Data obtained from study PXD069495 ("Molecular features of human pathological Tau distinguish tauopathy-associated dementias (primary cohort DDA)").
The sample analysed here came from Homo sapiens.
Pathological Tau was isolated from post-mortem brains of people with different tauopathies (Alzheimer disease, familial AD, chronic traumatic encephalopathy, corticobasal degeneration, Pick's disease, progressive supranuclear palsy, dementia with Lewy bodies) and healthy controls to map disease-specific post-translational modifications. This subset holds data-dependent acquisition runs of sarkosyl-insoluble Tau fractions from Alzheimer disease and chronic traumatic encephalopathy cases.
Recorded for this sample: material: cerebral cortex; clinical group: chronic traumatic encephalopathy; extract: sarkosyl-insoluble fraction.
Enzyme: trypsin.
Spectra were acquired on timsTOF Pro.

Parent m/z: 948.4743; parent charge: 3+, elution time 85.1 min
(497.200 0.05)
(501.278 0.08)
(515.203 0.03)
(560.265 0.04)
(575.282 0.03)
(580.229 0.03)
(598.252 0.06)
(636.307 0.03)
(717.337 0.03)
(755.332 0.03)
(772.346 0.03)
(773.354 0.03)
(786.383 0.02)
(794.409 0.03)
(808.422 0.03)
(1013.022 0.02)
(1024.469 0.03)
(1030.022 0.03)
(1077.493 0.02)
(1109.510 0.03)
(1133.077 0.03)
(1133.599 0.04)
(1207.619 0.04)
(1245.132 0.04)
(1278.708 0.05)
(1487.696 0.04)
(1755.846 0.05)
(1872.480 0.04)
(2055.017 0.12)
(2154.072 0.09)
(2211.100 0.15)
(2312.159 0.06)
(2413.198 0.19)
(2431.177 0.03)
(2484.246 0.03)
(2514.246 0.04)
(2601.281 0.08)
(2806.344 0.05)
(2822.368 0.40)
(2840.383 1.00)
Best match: QNSTTTGVSVIMNTALDKEGQIFC(pam)SK - 0.90
PTMs: propionamide on C24 | Calculated mass: 2842.3841 Da | Precursor mass error: +6.0 ppm | Share of listed intensity explained: 27% | Bond coverage: 8 of 25 | Source protein: Serine/threonine-protein kinase DCLK2 (DCLK2, Q8N568) | Organism: Homo sapiens | Precursor neutral mass: 2842.401 Da
Fragment ions: {"515.203": "b5-NH3", "772.346": "b8-NH3", "1487.696": "b15-H2O", "1755.846": "y15", "2055.017": "y18", "2154.072": "y19", "2211.100": "y20", "2312.159": "y21", "2413.198": "y22", "2514.246": "y23", "2601.281": "y24"}